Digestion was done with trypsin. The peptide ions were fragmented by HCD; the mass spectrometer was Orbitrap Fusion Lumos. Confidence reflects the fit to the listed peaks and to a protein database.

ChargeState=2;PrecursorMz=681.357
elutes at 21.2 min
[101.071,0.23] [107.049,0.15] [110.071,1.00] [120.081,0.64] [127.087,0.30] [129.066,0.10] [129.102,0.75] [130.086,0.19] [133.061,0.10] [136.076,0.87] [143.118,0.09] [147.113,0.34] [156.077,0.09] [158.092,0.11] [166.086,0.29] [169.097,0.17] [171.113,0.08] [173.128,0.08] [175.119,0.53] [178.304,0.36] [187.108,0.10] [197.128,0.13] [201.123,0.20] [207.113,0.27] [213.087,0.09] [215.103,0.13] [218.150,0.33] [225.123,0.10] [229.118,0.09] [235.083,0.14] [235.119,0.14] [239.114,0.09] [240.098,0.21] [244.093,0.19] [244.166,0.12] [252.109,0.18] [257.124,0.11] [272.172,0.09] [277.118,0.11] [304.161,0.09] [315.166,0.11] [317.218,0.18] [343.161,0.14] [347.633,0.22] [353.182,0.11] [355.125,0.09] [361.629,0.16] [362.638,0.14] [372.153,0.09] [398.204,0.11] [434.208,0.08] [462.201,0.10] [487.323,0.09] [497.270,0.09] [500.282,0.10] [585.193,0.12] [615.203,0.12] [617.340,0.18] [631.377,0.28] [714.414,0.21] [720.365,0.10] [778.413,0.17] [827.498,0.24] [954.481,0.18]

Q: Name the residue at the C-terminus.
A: Lysine (K)

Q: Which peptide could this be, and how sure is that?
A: VDQQLM(ox)GSGLVAK [high]

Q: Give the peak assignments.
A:
y1-H2O+ 129.102
y1+ 147.113
y2+ 218.150
y7+ 631.377
y9-CH4SO+ 827.498
immonium Q 101.071
y8-CH4SO+ 714.414
y2-NH3+ 201.123
y1-NH3+ 130.086
y3+ 317.218
y8+ 778.413
b3+ 343.161
b2+ 215.103
a3+ 315.166
a2+ 187.108
y5+ 487.323

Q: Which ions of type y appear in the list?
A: y1, y2, y3, y5, y7 and y8.

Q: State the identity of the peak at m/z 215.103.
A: Ion b2+ is the peak at m/z 215.103: the first 2 residues (VD), charge 1+.

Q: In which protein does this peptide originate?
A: Profilin (O3P69_006593, A0AAW0U484), residues 7 to 19.